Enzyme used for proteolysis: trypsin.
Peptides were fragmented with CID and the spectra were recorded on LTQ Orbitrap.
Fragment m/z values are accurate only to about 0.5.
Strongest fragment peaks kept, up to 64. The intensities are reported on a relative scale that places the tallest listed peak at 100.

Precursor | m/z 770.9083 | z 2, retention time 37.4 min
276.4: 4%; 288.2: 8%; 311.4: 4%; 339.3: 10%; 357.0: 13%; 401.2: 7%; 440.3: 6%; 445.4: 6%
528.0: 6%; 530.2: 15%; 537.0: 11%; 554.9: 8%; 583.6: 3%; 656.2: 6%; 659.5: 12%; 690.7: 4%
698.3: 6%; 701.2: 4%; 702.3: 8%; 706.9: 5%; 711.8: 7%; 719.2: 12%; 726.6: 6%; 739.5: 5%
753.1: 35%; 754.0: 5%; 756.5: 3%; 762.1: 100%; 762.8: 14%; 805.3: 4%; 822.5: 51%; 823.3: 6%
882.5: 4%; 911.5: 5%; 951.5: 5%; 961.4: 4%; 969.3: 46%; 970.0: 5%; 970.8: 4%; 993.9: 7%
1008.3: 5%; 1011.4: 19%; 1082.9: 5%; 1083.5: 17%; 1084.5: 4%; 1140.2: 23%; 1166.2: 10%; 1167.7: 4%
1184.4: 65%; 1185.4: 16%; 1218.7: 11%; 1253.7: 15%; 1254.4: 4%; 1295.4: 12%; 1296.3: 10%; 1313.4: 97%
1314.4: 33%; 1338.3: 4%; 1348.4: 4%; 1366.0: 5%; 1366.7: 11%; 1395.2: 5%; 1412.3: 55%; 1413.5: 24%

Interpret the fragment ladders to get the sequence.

From precursor m/z 770.9083 and charge 2+, the neutral mass comes to 1539.802 Da.

Reading from the C-terminal end, the y series starts at water plus a proton (19.018):
y2 288.2: +269.2 = maybe L/I + R; order not shown
y3 401.2: +113.0 = L/I
y4 530.2: +129.0 = E
y5 659.5: +129.3 = E
y6 822.5: +163.0 = Y
y7 969.3: +146.8 = F
y8 1083.5: +114.2 = N
y9 1184.4: +100.9 = T
y10 1313.4: +129.0 = E
y11 1412.3: +98.9 = V
What remains between the final y ion and the whole peptide (MH+)? 128.5 = K/Q

With a proton (1.007) as the starting point, the b ladder from the N-terminus reads:
b ion 357.0: +356.0 = residues left unassigned
b ion 719.2: +362.2 = residues left unassigned
b ion 1011.4: +292.2 = maybe E + Y; order not shown
b ion 1140.2: +128.8 = E
b ion 1253.7: +113.5 = L/I
b ion 1366.7: +113.0 = L/I
Between the last b ion and the whole peptide (MH+ - H2O): 156.1 = R

We match the spectrum to KVETNFYEEILR, calculated mass 1539.793 Da. Note that the steps do not separate L from I or K from Q.

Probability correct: 0.99
What each peak is: 762.1 is precursor-H2O^2 | 1313.4 is y10 | 1184.4 is y9 | 1412.3 is y11 | 822.5 is y6 | 969.3 is y7 | 1314.4 is y10 13C | 1413.5 is y11 13C | 1140.2 is b9 | 1011.4 is b8 | 1083.5 is y8 | 1185.4 is y9 13C | 530.2 is y4 | 1253.7 is b10 | 357.0 is b3 | 659.5 is y5 | 719.2 is b6 | 1295.4 is y10-H2O | 1366.7 is b11 | 1296.3 is y10-H2O 13C | 702.3 is b6-NH3 | 288.2 is y2 | 401.2 is y3 | 823.3 is y6 13C | 440.3 is b4-H2O | 706.9 is y11^2 | 701.2 is b6-H2O | 805.3 is y6-NH3 | 1084.5 is y8 13C | 1348.4 is b11-H2O